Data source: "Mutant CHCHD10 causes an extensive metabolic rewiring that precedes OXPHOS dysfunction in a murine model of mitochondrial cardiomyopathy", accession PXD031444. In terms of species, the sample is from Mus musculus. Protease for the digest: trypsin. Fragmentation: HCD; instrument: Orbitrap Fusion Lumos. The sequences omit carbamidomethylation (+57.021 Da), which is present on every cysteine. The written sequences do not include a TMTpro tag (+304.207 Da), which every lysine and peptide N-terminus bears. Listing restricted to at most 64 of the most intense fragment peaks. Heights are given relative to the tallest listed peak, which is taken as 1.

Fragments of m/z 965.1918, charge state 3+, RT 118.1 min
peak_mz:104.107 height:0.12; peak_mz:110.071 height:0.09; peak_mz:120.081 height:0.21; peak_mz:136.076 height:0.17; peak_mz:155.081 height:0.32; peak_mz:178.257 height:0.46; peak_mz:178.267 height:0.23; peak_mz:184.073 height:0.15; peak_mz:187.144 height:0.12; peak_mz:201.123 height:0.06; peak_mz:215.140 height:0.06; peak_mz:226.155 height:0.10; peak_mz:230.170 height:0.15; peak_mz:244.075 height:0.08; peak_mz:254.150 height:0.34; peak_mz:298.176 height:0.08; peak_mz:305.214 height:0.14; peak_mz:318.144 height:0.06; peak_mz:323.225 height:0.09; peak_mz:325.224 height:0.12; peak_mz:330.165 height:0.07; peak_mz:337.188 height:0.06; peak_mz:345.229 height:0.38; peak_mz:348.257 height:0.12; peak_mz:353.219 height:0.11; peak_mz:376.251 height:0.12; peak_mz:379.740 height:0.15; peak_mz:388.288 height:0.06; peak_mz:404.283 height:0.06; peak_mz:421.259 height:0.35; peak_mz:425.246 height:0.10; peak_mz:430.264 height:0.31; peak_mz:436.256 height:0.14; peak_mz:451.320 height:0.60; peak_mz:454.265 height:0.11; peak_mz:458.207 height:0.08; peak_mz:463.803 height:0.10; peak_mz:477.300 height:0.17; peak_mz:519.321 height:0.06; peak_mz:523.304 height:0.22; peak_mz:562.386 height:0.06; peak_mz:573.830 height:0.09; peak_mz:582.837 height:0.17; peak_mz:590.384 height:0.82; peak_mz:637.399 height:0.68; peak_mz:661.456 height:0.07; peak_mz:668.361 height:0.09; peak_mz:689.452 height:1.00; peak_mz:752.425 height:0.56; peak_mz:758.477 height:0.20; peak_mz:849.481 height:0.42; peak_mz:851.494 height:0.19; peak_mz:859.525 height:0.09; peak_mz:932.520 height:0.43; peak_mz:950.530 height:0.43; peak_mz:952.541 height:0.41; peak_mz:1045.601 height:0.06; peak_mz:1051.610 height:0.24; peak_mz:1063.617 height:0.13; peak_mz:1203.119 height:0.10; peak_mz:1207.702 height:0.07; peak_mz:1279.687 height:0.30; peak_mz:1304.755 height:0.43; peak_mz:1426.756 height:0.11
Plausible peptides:
1. ATLVCTITDFYPGVVTVDWK [99%]
Explained intensity: 67%
Precursor neutral mass: 2892.554 Da
Order not fixed by the main ion series: T8-D9, G13-V14
What each peak is:
451.320 → y1
637.399 → y2
752.425 → y3
851.494 → y4
952.541 → y5
1051.610 → y6
1207.702 → y8
1304.755 → y9
376.251 → b1
477.300 → b2
590.384 → b3
689.452 → b4
849.481 → b5
950.530 → b6
1063.617 → b7
1279.687 → b9
1426.756 → b10
932.520 → b6-18
1045.601 → b7-18
348.257 → a1
562.386 → a3
661.456 → a4
155.081 → int(PG)
187.144 → int(TL-28)
201.123 → int(VT)
215.140 → int(TL)
254.150 → int(PGV)
318.144 → int(YPG)
330.165 → int(ITD)
353.219 → int(PGVV)
454.265 → int(PGVVT)
120.081 → imm(F)
136.076 → imm(Y)
305.214 → cleaved tag